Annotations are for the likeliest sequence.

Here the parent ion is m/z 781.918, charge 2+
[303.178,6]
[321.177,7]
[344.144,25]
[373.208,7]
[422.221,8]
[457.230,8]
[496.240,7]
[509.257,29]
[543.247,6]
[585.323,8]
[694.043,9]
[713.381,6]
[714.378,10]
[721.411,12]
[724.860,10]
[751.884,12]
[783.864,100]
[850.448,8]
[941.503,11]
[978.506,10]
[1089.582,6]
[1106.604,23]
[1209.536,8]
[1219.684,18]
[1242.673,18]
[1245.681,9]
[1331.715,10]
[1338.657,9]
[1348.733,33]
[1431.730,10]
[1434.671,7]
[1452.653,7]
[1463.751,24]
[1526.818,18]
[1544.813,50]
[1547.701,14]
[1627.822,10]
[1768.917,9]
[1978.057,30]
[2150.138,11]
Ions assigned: y3 +SSK (321.177), y4 +T (422.221), y5 +S (509.257), y7 +VI (721.411), y8 +E (850.448), y9 +Q (978.506), y10 +K (1106.604), y11 +L (1219.684), y12 +E (1348.733), y13 +D (1463.751), b3 +VDE (344.144), b4 +L (457.230), b5 +K (585.323), b6 +Q (713.381), b8 +EV (941.503), b11 +IST (1242.673), y10-NH3 (1089.582), y12-NH3 (1331.715)
Best candidate: VDELKQEVISTSSK, 0.99
Chemical formula: C66H115N17O26
Protein: Small ribosomal subunit protein RACK1 (RACK1, P63244)
Precursor neutral mass: 1561.821 Da

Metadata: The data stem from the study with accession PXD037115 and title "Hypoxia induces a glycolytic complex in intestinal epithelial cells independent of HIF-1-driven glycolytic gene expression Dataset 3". Species sampled: Homo sapiens. The study asks how hypoxia promotes glycolysis beyond HIF-1-driven transcription of glycolytic enzymes. Rate-limiting glycolytic enzymes were immunoprecipitated from Caco-2 intestinal epithelial cells kept in normoxia or hypoxia (1% O2), and their interactomes were analysed by mass spectrometry. Sample conditions: strain: Caco-2; material: cells. Protease used: trypsin. Data acquired on Q Exactive. Fragment m/z values are singly charged equivalents where a charge could be assigned, and as recorded otherwise.